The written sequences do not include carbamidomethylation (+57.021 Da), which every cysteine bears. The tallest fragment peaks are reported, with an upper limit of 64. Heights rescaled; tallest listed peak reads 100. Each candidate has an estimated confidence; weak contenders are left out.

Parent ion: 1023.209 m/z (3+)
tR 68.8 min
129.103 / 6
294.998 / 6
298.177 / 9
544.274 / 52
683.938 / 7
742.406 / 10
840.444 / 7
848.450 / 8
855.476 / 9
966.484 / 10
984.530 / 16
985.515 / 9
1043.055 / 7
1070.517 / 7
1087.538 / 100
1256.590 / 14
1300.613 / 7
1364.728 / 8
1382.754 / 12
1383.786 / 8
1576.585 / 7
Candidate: LGLESEILEPSITPVTSTIPPTSTSNQQK
Certainty: possible, 60%
Also possible: anything else - possible, 40%
Interpreted peaks:
129.103 / 6 y1-H2O
294.998 / 6 ?
298.177 / 9 internal PSI
544.274 / 52 y10++
683.938 / 7 ?
742.406 / 10 b7
840.444 / 7 ?
848.450 / 8 ?
855.476 / 9 b8
966.484 / 10 ?
984.530 / 16 b9
985.515 / 9 y19-NH3++
1043.055 / 7 ?
1070.517 / 7 y10-NH3
1087.538 / 100 y10
1256.590 / 14 ?
1300.613 / 7 ?
1364.728 / 8 b13-H2O
1382.754 / 12 b13
1383.786 / 8 ?
1576.585 / 7 ?

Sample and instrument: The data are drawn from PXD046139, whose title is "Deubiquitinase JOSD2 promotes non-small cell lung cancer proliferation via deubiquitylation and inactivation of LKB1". The origin of the sample is Homo sapiens. Protease used: trypsin. The instrument in this experiment was Q Exactive Plus; ions were fragmented by HCD.